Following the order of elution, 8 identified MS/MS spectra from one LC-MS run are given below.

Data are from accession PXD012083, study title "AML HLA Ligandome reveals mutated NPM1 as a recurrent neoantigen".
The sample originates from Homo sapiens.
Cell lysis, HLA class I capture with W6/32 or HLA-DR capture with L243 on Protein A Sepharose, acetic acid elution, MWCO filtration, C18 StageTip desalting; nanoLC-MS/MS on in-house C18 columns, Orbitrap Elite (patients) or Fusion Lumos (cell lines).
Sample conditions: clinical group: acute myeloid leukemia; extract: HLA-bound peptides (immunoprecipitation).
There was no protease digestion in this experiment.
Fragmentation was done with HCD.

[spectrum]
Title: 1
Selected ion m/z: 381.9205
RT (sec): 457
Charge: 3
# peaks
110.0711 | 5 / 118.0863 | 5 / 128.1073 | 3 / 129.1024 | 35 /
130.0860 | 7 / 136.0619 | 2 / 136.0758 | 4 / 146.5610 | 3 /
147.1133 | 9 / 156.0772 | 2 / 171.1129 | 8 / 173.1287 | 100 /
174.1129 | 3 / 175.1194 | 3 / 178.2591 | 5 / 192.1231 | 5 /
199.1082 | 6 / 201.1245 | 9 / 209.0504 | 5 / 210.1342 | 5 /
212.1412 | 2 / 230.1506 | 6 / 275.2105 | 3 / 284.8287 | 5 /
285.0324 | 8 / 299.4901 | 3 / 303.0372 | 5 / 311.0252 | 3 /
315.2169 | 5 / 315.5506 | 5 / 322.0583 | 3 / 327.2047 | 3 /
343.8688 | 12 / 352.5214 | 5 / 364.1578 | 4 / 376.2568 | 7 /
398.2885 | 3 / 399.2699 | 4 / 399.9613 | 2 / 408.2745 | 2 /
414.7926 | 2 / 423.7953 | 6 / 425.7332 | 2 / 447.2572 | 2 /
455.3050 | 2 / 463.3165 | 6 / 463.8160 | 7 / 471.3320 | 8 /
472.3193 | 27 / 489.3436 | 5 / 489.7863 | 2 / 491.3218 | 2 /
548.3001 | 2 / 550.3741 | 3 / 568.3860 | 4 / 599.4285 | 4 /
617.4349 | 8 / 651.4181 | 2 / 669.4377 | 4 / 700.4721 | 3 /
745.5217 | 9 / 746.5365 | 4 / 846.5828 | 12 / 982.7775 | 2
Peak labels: 147.1133 y_1 +K, 275.2105 y_2 +K, 376.2568 y_3 +T, 489.3436 y_4 +I, 617.4349 y_5 +K, 745.5217 y_6 +K, 846.5828 y_7 +T, 423.7953 y_7(2+), 472.3193 y_8(2+) +P, 315.2169 y_8(3+), 201.1245 b_2 +SL, 129.1024 y_1-18, 130.0860 y_1-17, 471.3320 y_4-18, 599.4285 y_5-18, 414.7926 y_7-18(2+), 463.3165 y_8-18(2+), 173.1287 a_2, 171.1129 PT-28 internal, 199.1082 PT internal, 212.1412 TK-18 internal, 230.1506 TK internal, 327.2047 PTK internal, 568.3860 PTKKI internal, 315.5506 y_8(3+) 13C, 463.8160 y_8-18(2+) 13C
Assignment: SLPTKKITKK (very strong, 99%)
Modified residues: none
Calculated mass: 1142.7387 Da
Precursor error: +0.9 ppm
Organism: Homo sapiens
Observed mass: 1142.740 Da

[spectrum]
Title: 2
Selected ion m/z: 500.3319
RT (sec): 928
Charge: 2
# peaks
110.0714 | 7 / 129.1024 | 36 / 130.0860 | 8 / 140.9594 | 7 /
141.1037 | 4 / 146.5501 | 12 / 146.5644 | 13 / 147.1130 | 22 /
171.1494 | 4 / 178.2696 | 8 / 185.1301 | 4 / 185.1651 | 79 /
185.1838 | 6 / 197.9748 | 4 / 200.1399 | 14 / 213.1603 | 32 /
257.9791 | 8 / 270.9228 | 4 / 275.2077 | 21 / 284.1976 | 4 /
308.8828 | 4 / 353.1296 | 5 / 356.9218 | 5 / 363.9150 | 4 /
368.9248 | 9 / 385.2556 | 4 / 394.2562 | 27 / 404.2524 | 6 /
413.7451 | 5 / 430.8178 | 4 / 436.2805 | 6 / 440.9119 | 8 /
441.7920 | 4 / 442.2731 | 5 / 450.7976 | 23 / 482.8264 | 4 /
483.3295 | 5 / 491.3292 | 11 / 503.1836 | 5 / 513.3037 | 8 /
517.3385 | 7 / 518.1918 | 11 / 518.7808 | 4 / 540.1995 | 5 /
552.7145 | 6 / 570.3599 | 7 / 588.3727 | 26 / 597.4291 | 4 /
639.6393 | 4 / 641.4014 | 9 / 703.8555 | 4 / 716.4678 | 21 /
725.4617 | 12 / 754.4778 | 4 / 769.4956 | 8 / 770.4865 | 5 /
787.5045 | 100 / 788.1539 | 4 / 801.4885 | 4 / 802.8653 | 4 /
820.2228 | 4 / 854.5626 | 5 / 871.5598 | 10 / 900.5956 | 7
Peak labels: 147.1130 y_1 +K, 275.2077 y_2 +K, 404.2524 y_3 +E, 517.3385 y_4 +L, 588.3727 y_5 +A, 716.4678 y_6 +K, 787.5045 y_7 +A, 394.2562 y_7(2+), 900.5956 y_8 +I, 450.7976 y_8(2+), 213.1603 b_2 +VI, 284.1976 b_3 +A, 483.3295 b_5 +KA, 725.4617 b_7 +LE, 129.1024 y_1-18, 130.0860 y_1-17, 570.3599 y_5-18, 769.4956 y_7-18, 441.7920 y_8-18(2+), 185.1651 a_2, 491.3292 parent-18(2+), 185.1301 IA internal, 200.1399 AK internal
Assignment: VIAKALEKK (very strong, 99%)
Modified residues: none
Calculated mass: 998.6488 Da
Precursor error: +0.4 ppm
Organism: Homo sapiens
Observed mass: 998.649 Da

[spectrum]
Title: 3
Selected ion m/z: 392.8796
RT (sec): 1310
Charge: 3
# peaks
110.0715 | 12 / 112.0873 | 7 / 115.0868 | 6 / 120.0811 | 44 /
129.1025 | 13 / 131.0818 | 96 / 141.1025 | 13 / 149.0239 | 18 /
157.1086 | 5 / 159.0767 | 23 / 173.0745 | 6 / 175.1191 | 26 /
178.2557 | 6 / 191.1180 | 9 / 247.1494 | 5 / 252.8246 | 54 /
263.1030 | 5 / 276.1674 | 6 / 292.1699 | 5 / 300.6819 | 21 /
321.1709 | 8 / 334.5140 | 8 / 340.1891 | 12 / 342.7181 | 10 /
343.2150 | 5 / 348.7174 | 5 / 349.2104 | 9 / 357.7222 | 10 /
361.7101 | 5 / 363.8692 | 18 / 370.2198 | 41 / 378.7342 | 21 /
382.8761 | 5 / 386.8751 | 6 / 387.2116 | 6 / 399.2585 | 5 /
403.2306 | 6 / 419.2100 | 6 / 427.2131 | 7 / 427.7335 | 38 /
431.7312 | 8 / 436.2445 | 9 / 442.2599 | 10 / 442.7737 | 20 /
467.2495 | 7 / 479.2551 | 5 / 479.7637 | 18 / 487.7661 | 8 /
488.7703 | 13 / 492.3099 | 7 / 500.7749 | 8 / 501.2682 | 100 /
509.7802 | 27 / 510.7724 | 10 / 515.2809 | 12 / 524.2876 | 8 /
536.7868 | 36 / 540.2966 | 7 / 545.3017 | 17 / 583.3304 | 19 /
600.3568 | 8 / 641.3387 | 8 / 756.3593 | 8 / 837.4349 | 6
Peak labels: 175.1191 y_1 +R, 276.1674 y_2 +T, 600.3568 y_5 +PAR, 300.6819 y_5(2+), 378.7342 y_6(2+) +R, 436.2445 y_7(2+) +D, 509.7802 y_8(2+) +F, 340.1891 y_8(3+), 545.3017 y_9(2+) +A, 363.8692 y_9(3+), 159.0767 b_2 +SA, 157.1086 y_1-18, 583.3304 y_5-17, 292.1699 y_5-17(2+), 370.2198 y_6-17(2+), 427.7335 y_7-17(2+), 500.7749 y_8-18(2+), 501.2682 y_8-17(2+), 536.7868 y_9-17(2+), 131.0818 a_2, 386.8751 parent-18(3+), 263.1030 FD internal, 112.0873 Imm-R-17, 120.0811 Imm-F, 387.2116 parent-18(3+) 13C
Assignment: SAFDRPARTR (very strong, 99%)
Modified residues: none
Calculated mass: 1175.6160 Da
Precursor error: +0.9 ppm
Organism: Homo sapiens
Observed mass: 1175.617 Da

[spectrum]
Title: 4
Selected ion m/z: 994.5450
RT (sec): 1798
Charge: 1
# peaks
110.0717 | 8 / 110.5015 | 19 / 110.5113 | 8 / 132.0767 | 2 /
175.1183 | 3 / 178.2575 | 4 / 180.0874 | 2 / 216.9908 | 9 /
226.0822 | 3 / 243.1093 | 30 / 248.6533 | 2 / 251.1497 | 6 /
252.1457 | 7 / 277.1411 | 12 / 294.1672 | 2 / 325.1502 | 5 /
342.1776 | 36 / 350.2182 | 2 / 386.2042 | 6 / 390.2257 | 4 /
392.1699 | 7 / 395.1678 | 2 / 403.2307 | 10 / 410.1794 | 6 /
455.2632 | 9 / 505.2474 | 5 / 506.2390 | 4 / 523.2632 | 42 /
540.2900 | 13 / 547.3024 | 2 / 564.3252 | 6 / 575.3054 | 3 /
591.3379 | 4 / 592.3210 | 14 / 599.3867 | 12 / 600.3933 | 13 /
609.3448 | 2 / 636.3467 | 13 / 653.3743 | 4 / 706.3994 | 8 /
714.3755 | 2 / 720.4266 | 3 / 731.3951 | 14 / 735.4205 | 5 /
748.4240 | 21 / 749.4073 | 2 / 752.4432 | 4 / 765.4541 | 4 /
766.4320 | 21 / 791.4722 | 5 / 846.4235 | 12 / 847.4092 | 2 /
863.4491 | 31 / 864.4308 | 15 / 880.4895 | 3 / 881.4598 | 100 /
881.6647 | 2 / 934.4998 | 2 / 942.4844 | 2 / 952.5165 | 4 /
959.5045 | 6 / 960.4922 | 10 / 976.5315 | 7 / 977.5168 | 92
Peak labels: 403.2307 y_3 +RDI, 540.2900 y_4 +H, 653.3743 y_5 +I, 752.4432 y_6 +V, 243.1093 b_2 +NQ, 342.1776 b_3 +V, 455.2632 b_4 +I, 592.3210 b_5 +H, 748.4240 b_6 +R, 863.4491 b_7 +D, 523.2632 y_4-17, 636.3467 y_5-17, 735.4205 y_6-17, 731.3951 b_6-17, 846.4235 b_7-17, 564.3252 a_5, 720.4266 a_6, 976.5315 parent-18, 977.5168 parent-17, 251.1497 IH internal, 294.1672 HR internal, 350.2182 VIH internal, 110.0717 Imm-H
Assignment: NQVIHRDI (very strong, 99%)
Modified residues: none
Calculated mass: 993.5356 Da
Precursor error: +2.2 ppm
Observed mass: 993.538 Da

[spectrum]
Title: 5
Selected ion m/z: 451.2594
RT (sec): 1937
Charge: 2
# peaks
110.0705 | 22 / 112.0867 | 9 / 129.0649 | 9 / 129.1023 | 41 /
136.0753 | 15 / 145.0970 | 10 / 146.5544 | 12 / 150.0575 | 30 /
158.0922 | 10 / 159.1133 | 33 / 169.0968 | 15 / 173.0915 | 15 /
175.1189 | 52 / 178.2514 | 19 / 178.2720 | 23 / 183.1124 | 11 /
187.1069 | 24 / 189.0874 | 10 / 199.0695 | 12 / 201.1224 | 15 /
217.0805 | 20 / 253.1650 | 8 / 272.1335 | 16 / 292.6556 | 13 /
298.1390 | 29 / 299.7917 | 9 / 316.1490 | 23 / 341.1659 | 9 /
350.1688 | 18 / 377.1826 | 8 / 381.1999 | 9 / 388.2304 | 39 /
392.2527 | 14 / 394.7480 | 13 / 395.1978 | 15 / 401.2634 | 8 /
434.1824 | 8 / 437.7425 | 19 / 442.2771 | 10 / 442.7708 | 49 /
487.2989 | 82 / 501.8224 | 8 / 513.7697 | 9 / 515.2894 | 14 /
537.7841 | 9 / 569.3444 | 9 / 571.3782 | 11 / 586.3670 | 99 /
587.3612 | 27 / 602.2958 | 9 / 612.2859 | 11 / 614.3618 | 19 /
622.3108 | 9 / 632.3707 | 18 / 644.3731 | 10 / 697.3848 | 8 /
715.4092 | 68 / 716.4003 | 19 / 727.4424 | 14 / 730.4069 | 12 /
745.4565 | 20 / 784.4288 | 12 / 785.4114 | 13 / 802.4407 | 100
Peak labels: 175.1189 y_1 +R, 388.2304 y_3 +VN, 487.2989 y_4 +V, 586.3670 y_5 +V, 715.4092 y_6 +E, 802.4407 y_7 +S, 187.1069 b_2 +VS, 316.1490 b_3 +E, 158.0922 y_1-17, 272.1335 y_2-17, 569.3444 y_5-17, 784.4288 y_7-18, 785.4114 y_7-17, 169.0968 b_2-18, 298.1390 b_3-18, 159.1133 a_2, 189.0874 SE-28 internal, 199.0695 SE-18 internal, 217.0805 SE internal, 112.0867 Imm-R-17
Assignment: VSEVVVNR (very strong, 99%)
Modified residues: none
Calculated mass: 900.5029 Da
Precursor error: +1.5 ppm
Organism: Homo sapiens
Observed mass: 900.504 Da

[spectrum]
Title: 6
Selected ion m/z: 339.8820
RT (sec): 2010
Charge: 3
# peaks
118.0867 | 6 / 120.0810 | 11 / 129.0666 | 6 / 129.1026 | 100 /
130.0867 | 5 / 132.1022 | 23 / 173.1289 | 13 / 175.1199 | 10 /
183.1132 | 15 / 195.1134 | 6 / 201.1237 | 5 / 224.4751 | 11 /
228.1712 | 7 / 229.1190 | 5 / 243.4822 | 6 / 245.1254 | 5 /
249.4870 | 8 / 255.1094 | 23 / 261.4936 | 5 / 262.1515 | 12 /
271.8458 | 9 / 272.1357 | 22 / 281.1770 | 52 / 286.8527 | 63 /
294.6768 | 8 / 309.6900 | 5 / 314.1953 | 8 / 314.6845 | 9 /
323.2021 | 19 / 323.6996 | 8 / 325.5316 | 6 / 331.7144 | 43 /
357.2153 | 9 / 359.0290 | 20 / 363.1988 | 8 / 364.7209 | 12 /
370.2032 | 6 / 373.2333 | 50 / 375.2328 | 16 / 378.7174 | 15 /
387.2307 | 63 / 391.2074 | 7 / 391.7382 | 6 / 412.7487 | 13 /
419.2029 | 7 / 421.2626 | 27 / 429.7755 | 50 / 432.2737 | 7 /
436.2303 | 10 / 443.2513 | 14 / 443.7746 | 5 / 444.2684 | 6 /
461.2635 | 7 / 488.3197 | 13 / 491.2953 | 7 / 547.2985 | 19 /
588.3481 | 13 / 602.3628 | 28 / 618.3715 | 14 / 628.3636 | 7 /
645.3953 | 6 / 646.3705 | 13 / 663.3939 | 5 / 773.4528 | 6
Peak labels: 132.1022 y_1 +L, 645.3953 b_5, 323.2021 b_5(2+), 773.4528 b_6 +Q, 387.2307 b_6(2+), 443.7746 b_7(2+) +I, 443.2513 b_3-17, 628.3636 b_5-17, 314.1953 b_5-18(2+), 314.6845 b_5-17(2+), 378.7174 b_6-17(2+), 120.0810 Imm-F
Assignment: RRFKGQIL (strong, 85%)
Modified residues: none
Calculated mass: 1016.6243 Da
Precursor error: -0.2 ppm
Organism: Homo sapiens
Observed mass: 1016.624 Da

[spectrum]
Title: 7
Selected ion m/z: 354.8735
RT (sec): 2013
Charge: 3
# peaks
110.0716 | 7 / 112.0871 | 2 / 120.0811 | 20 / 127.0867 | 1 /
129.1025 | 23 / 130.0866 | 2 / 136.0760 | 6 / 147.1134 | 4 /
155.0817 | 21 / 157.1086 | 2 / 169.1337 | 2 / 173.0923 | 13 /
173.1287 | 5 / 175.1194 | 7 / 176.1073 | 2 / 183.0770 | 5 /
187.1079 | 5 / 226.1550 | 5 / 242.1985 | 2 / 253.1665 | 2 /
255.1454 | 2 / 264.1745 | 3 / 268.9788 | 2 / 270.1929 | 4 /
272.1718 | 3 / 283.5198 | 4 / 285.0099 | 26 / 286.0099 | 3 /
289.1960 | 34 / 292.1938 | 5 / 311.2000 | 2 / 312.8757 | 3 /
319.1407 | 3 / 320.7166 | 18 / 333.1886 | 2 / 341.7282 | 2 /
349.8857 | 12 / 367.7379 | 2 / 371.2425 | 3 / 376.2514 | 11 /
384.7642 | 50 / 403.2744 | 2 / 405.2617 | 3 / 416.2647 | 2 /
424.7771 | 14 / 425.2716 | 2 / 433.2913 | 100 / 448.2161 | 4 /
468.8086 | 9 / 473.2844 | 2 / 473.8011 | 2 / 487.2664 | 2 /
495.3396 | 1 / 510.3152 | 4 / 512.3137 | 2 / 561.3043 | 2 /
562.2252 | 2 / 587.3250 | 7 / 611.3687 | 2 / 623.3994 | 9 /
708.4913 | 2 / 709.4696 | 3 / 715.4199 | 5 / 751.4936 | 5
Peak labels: 175.1194 y_1 +R, 473.2844 y_4 +AQV, 587.3250 y_5 +N, 715.4199 y_6 +K, 157.1086 y_1-18, 112.0871 Imm-R-17, 120.0811 Imm-F
Assignment: FTVKNAQVR (strong, 90%)
Modified residues: none
Calculated mass: 1061.5982 Da
Precursor error: +0.5 ppm
Organism: Homo sapiens
Observed mass: 1061.599 Da

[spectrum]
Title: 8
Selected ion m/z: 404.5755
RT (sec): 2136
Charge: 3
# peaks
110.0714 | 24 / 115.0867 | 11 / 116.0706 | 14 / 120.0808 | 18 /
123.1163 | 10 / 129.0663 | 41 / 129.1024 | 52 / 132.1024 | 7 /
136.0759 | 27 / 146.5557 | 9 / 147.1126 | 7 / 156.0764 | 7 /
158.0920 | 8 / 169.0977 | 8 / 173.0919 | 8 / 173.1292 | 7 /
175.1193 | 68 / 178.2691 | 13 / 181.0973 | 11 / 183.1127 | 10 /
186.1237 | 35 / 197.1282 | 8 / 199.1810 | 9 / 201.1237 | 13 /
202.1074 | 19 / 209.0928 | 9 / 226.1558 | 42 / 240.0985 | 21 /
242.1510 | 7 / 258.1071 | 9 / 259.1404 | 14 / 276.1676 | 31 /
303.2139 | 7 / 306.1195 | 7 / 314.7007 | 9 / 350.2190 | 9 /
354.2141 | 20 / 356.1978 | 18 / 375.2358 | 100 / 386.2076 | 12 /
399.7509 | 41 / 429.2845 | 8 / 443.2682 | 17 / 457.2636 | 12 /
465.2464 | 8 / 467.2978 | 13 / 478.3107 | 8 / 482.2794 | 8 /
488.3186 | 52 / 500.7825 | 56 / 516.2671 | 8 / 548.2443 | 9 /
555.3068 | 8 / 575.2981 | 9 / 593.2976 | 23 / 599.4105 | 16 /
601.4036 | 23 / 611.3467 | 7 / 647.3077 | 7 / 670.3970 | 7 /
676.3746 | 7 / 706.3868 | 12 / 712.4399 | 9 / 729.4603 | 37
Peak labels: 175.1193 y_1 +R, 276.1676 y_2 +T, 375.2358 y_3 +V, 488.3186 y_4 +I, 601.4036 y_5 +I, 729.4603 y_6 +Q, 429.2845 y_7(2+) +K, 258.1071 b_2 +EQ, 158.0920 y_1-17, 259.1404 y_2-17, 712.4399 y_6-17, 240.0985 b_2-18, 465.2464 b_4-18, 593.2976 b_5-18, 706.3868 b_6-18, 354.2141 QPK internal, 467.2978 PKQI internal
Assignment: EQPKQIIVTR (very strong, 99%)
Modified residues: none
Calculated mass: 1210.7034 Da
Precursor error: +1.1 ppm
Organism: Homo sapiens
Observed mass: 1210.705 Da